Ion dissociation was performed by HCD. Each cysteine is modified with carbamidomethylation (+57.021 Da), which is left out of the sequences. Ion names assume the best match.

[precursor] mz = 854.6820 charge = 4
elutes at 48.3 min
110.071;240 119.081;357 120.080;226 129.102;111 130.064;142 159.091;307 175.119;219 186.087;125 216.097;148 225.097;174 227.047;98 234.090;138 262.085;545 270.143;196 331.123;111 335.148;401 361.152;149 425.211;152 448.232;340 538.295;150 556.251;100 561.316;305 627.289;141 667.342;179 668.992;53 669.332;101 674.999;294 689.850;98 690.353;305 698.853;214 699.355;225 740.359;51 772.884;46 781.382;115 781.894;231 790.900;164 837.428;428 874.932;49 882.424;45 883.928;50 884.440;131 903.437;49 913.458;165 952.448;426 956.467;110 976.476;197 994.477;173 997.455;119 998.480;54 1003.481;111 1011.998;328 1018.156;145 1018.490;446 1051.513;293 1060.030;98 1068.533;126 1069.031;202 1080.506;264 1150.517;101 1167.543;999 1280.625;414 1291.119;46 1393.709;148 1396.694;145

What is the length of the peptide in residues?
Peptide length = 30 residues.

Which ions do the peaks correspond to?
110.071 imm(H), 120.080 imm(F), 159.091 imm(W), 175.119 y1, 186.087 internal GQ, 216.097 internal NT, 225.097 b2, 331.123 internal NTD, 335.148 y2, 425.211 b4, 448.232 y3, 538.295 b5, 556.251 internal PSWGQ, 561.316 y4, 627.289 internal PSWGQA, 667.342 b6, 674.999 b19^3, 689.850 b13-18^2, 690.353 y5, 698.853 b13^2, 699.355 b13^2 isotope, 781.382 b7, 781.894 b15-18^2, 790.900 b15^2, 837.428 y6, 874.932 b16-18^2, 882.424 b8, 883.928 b16^2, 903.437 b17-18^2, 952.448 y7, 976.476 b18^2, 997.455 b9, 1003.481 b19-17^2, 1011.998 b19^2, 1060.030 b20-17^2, 1068.533 b20^2, 1069.031 b20^2 isotope, 1080.506 y8, 1150.517 y9-17, 1167.543 y9, 1280.625 y10, 1393.709 y11, 1396.694 b13

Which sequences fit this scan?
1) HSTVLENTDGKTLPSWGQALLSQDFELLCR, probability 99%

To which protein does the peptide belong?
Melanotransferrin (MELTF, P08582), residues 229 to 258.